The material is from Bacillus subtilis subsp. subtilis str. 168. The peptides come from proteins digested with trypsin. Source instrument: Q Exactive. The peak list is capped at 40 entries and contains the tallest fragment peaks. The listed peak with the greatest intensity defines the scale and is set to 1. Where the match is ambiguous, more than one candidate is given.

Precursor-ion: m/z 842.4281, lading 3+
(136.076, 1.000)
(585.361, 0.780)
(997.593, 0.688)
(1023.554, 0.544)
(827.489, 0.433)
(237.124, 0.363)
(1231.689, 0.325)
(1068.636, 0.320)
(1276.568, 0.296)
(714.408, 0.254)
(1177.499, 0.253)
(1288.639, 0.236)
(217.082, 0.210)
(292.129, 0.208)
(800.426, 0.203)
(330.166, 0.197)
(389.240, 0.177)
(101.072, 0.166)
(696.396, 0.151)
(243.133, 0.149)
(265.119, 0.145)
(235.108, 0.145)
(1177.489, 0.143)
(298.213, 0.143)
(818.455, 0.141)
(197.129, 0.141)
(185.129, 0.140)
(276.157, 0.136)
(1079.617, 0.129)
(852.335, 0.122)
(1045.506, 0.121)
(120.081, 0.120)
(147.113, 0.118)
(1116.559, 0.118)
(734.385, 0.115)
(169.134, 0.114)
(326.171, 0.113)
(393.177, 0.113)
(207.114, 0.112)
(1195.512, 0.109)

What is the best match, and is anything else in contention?
TYQTDDQLETVYAGLLEPVIEK [very strong]

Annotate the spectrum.
147.113 y1, 276.157 y2, 389.240 y3, 585.361 y5, 714.408 y6, 827.489 y7, 997.593 y9, 1068.636 y10, 1231.689 y11, 265.119 b2, 393.177 b3, 852.335 b7, 1195.512 b10, 696.396 y6-H2O, 1177.499 b10-H2O, 1276.568 b11-H2O, 237.124 a2, 169.134 internal PV-CO, 197.129 internal PV, 207.114 internal YA-CO, 217.082 internal TD, 235.108 internal YA, 243.133 internal LE, 292.129 internal YQ, 326.171 internal EPV, 330.166 internal ETV, 101.072 Imm-Q, 136.076 Imm-Y